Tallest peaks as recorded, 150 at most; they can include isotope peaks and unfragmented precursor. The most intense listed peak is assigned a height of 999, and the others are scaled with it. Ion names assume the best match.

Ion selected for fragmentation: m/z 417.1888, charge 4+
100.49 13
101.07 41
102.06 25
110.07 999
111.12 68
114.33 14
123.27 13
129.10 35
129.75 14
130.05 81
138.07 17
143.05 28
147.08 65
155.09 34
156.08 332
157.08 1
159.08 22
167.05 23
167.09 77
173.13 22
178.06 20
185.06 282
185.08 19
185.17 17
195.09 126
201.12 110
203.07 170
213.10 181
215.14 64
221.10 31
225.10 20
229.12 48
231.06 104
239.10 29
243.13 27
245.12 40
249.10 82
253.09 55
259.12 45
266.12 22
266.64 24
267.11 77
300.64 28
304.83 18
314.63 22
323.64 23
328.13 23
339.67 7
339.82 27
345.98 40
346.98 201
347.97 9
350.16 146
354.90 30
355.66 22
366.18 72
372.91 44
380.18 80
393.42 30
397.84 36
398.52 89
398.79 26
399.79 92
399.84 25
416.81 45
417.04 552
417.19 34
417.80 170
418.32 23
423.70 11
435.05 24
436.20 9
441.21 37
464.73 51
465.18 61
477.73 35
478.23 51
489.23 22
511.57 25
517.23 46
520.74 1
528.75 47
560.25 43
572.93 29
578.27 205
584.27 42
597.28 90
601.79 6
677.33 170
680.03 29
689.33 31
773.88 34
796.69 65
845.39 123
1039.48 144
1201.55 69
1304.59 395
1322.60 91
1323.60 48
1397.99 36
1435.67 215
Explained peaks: Imm-Q 101.07; Imm-E 102.06; Imm-H 110.07; y1-H2O 138.07; y1 156.08; y1 isotope 157.08; y2-H2O 195.09; int(DL-CO) 201.12; a2 203.07; y2 213.10; int(LE-CO) 215.14; int(DH-CO) 225.10; int(DL) 229.12; b2 231.06; int(LE) 243.13; int(EH-H2O) 249.10; int(DH) 253.09; int(HQ) 266.12; int(EH) 267.11; y3 350.16; int(LDH) 366.18; y11+++ 398.52; parent++++ 417.19; y9++ 464.73; y4 465.18; y10++ 528.75; y5-H2O 560.25; y5 578.27; y11++ 597.28; y6 677.33; y10-NH3 1039.48; b11 1201.55; y12-H2O 1304.59; y12 1322.60; y12 isotope 1323.60; y13 1435.67
Ranking: {"DDLEHQGGHVLDHGH": "99%"}
Modifications: none
Chemical formula: C69H100N24O25
Calculated mass: 1664.7291 Da
Matched intensity: 58%
Cleavages seen: 11 of 14
From protein: Kininogen-1 (KNG1, P01042)
Residues: 481-495
Measured neutral mass: 1664.726 Da

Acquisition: The sample was taken from Homo sapiens. Recorded for this sample: material: serum. No protease digestion was performed before the peptides were measured. Instrument: Q Exactive.